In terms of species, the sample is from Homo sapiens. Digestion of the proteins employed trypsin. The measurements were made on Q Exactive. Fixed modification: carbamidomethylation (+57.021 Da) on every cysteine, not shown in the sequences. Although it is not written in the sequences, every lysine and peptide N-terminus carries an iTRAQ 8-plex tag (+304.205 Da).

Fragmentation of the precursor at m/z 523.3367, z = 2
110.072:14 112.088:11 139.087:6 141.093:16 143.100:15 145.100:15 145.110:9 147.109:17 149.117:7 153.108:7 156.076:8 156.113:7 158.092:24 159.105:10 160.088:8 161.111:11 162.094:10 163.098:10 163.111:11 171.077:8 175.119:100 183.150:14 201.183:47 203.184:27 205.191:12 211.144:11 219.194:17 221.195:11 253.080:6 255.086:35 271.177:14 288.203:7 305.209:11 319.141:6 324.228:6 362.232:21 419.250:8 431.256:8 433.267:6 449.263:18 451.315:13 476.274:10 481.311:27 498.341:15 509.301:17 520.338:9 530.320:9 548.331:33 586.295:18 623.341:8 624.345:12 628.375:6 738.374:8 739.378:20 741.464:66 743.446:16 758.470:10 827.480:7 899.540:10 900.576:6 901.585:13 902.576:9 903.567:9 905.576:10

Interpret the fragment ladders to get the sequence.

Precursor record: m/z 523.3367 | charge 2+ | neutral mass 1044.659 Da.

Stepping through the y ions from the C-terminus, beginning from water plus a proton (19.018):
y1 175.119: +156.101 = R
y2 288.203: +113.084 = L/I
y4 498.341: +210.138 = tentatively L/I + P, order unknown
Taking the last y ion from MH+ leaves 547.33 = tentatively G + W, or R + S, after taking off the terminal +304.21, order unknown

b fragments, read from the N-terminus, starting with one proton (1.007):
b1 362.232: +361.225 = G with the terminal +304.21
b2 449.263: +87.031 = S
b3 548.331: +99.068 = V
b5 758.470: +210.139 = tentatively L/I + P, order unknown
Going from the last b ion to the whole peptide (MH+ minus water): 269.19 = tentatively L/I + R, order unknown

These singly charged ions give only part of the sequence: GSV[gap 210.139]LR. Leu and Ile weigh the same, so both are written L.

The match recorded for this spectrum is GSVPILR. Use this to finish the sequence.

PI weighs 210.137, for the gap of 210.139.
The peptide's calculated mass is 1044.660 Da.

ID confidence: 95%
Fragment matches:
R-NH3 immonium: 112.088
y1-NH3: 158.092
y1: 175.119
y2-NH3: 271.177
y2: 288.203
int(PIL): 324.228
b1: 362.232
b2-H2O: 431.256
b2: 449.263
y4-NH3: 481.311
y4: 498.341
a3: 520.338
b3-H2O: 530.320
b3: 548.331
b5: 758.470